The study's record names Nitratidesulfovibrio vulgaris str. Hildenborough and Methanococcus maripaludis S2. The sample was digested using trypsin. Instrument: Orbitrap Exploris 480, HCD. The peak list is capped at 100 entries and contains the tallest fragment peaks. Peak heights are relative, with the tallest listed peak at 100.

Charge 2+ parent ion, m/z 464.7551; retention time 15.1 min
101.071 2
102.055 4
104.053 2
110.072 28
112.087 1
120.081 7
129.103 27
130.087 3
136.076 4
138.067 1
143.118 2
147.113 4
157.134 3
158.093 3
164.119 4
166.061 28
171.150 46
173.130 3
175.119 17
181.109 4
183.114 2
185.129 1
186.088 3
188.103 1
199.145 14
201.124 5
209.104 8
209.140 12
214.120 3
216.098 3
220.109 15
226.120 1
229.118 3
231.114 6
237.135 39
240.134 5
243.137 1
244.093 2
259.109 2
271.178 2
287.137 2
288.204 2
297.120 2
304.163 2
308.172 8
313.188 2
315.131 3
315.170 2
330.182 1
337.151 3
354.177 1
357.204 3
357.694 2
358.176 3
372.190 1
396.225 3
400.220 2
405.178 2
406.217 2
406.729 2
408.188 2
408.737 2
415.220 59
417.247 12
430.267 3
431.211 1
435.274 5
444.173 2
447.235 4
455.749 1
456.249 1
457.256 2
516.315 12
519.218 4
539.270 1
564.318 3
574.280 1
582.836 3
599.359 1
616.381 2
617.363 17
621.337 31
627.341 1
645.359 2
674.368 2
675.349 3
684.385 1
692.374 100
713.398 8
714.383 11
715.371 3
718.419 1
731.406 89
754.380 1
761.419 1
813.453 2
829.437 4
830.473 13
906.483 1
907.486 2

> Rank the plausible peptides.
VHAGEFLR
Reliability: 99%

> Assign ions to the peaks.
mz,ion
175.119,y1
288.204,y2
435.274,y3
564.318,y4
621.337,y5
692.374,y6
829.437,y7
415.220,y7++
237.135,b2
308.172,b3
754.380,b7
158.093,y1-NH3
271.178,y2-NH3
674.368,y6-H2O
675.349,y6-NH3
406.217,y7-H2O++
209.140,a2
455.749,prec-H2O++
181.109,int HA-CO
209.104,int HA
405.178,int AGEF
102.055,imm E
110.072,imm H
112.087,imm R-NH3
120.081,imm F
456.249,prec-H2O++ isotope
Probably mixed in: VVNTVLER/2 at m/z 465.28, with b2 199.145, y2 304.163, b3 313.188, y3 417.247, y4 516.315, y5 617.363, y6 731.406, y7 830.473